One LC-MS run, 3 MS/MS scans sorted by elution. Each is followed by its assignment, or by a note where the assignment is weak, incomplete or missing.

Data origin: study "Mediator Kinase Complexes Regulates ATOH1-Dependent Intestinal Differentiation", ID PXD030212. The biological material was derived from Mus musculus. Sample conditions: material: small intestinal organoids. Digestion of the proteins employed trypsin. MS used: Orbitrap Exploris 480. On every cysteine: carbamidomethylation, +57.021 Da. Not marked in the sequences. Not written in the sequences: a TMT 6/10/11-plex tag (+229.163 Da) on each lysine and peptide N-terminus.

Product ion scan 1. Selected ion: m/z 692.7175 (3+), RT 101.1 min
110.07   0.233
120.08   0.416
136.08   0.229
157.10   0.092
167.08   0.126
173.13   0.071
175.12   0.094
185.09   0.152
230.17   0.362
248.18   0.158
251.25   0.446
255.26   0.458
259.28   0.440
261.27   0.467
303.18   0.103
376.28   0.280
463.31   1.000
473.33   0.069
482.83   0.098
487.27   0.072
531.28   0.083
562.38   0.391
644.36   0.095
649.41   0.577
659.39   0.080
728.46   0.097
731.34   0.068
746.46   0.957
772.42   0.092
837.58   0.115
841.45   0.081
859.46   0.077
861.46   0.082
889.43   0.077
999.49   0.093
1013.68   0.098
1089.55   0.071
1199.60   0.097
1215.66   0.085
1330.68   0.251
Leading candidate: not identified

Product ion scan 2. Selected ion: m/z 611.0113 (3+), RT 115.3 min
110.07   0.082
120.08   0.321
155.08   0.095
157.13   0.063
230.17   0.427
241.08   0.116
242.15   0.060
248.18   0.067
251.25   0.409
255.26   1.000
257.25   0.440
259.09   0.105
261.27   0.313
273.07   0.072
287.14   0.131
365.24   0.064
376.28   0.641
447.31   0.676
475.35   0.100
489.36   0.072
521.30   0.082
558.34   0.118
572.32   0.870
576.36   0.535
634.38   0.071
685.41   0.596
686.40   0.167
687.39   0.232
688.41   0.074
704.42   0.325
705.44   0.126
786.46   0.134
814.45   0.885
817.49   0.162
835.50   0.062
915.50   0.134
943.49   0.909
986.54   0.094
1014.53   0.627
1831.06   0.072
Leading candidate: LNDLEEALQQ[+0.9840]AK (confident, 99%)
Molecular formula: C74[13C]8H137N17[15N]2O27
Share of listed intensity explained: 68%
Bond coverage: 9 of 11
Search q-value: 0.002
Protein: Keratin, type II cytoskeletal 2 epidermal (KRT2, P35908)
Fragment matches:
110.07   0.082 = unknown
120.08   0.321 = unknown
155.08   0.095 = unknown
157.13   0.063 = unknown
230.17   0.427 = tag ion
241.08   0.116 = internal-EE-H2O
242.15   0.060 = internal-LQ
248.18   0.067 = unknown
251.25   0.409 = unknown
255.26   1.000 = unknown
257.25   0.440 = unknown
259.09   0.105 = internal-EE
261.27   0.313 = unknown
273.07   0.072 = unknown
287.14   0.131 = unknown
365.24   0.064 = unknown
376.28   0.641 = y1
447.31   0.676 = y2
475.35   0.100 = unknown
489.36   0.072 = unknown
521.30   0.082 = unknown
558.34   0.118 = y3-H2O
572.32   0.870 = b3
576.36   0.535 = y3
634.38   0.071 = unknown
685.41   0.596 = b4
686.40   0.167 = y4-H2O
687.39   0.232 = y4-NH3
688.41   0.074 = unknown
704.42   0.325 = y4
705.44   0.126 = unknown
786.46   0.134 = a5
814.45   0.885 = b5
817.49   0.162 = y5
835.50   0.062 = unknown
915.50   0.134 = a6
943.49   0.909 = b6
986.54   0.094 = a7
1014.53   0.627 = b7
1831.06   0.072 = unknown

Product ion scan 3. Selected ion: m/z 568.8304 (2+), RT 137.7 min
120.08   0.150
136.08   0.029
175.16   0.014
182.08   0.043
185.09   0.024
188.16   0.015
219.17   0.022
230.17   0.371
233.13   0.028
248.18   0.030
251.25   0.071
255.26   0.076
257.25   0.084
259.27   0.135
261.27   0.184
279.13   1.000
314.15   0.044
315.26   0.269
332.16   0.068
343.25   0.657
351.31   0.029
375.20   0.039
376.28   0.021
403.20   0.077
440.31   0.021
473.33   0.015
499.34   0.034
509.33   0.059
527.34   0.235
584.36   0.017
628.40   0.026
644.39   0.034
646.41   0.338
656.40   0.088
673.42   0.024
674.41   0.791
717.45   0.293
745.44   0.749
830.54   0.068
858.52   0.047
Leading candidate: LPSFAIPY (confident, 99%)
Molecular formula: C54[13C]4H86N9[15N]O13
Share of listed intensity explained: 86%
Bond coverage: 7 of 7
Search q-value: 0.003
Protein: Mediator of RNA polymerase II transcription subunit 14 (Med14, A2ABV5)
Termini: one end was not made by the enzyme
Fragment matches:
120.08   0.150 = Imm-F
136.08   0.029 = Imm-Y
175.16   0.014 = unknown
182.08   0.043 = y1
185.09   0.024 = internal-PS
188.16   0.015 = unknown
219.17   0.022 = unknown
230.17   0.371 = tag ion
233.13   0.028 = unknown
248.18   0.030 = unknown
251.25   0.071 = unknown
255.26   0.076 = unknown
257.25   0.084 = unknown
259.27   0.135 = unknown
261.27   0.184 = unknown
279.13   1.000 = y2
314.15   0.044 = internal-PSF-H2O
315.26   0.269 = a1
332.16   0.068 = internal-PSF
343.25   0.657 = b1
351.31   0.029 = unknown
375.20   0.039 = unknown
376.28   0.021 = unknown
403.20   0.077 = internal-PSFA
440.31   0.021 = b2
473.33   0.015 = unknown
499.34   0.034 = a3
509.33   0.059 = b3-H2O
527.34   0.235 = b3
584.36   0.017 = unknown
628.40   0.026 = unknown
644.39   0.034 = unknown
646.41   0.338 = a4
656.40   0.088 = b4-H2O
673.42   0.024 = unknown
674.41   0.791 = b4
717.45   0.293 = a5
745.44   0.749 = b5
830.54   0.068 = a6
858.52   0.047 = b6